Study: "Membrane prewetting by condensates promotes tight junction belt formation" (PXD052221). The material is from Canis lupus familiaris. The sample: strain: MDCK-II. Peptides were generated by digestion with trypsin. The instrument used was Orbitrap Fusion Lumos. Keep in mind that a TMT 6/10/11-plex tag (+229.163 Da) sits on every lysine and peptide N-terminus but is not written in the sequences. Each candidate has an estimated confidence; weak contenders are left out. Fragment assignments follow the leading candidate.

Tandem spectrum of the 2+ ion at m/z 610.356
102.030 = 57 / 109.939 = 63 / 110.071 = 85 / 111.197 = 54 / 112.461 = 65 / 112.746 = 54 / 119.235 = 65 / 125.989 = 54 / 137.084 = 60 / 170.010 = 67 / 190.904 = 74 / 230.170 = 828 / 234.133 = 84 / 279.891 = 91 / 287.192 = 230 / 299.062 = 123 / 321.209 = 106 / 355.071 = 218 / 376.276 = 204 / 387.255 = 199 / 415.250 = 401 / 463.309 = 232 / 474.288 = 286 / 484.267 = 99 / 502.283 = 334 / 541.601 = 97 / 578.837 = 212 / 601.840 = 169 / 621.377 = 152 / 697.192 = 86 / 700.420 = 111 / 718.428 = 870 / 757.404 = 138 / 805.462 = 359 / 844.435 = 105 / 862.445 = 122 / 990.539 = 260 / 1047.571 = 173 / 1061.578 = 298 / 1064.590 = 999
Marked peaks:
* 230.170 = whole tag
* 287.192 = b1
* 376.276 = y1
* 387.255 = a2
* 415.250 = b2
* 463.309 = y2
* 474.288 = a3
* 484.267 = b3-H2O
* 502.283 = b3
* 601.840 = precursor-NH3++
* 621.377 = y4
* 700.420 = y5-H2O
* 718.428 = y5
* 757.404 = b6
* 805.462 = y6
* 844.435 = b7
Interpretation: GQSPGTSK [near certain, 99%]
Mods: only the fixed ones | Elemental formula: C46[13C]8H92N12[15N]2O17 | Share of listed intensity explained: 57% | Bonds covered: 6 of 7 | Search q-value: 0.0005 | Protein: Tyrosine-protein phosphatase non-receptor type 13 (PTPN13, A0A8C0MGR5) | Residues: 1467-1474 | Species: Canis lupus | Measured neutral mass: 1218.697 Da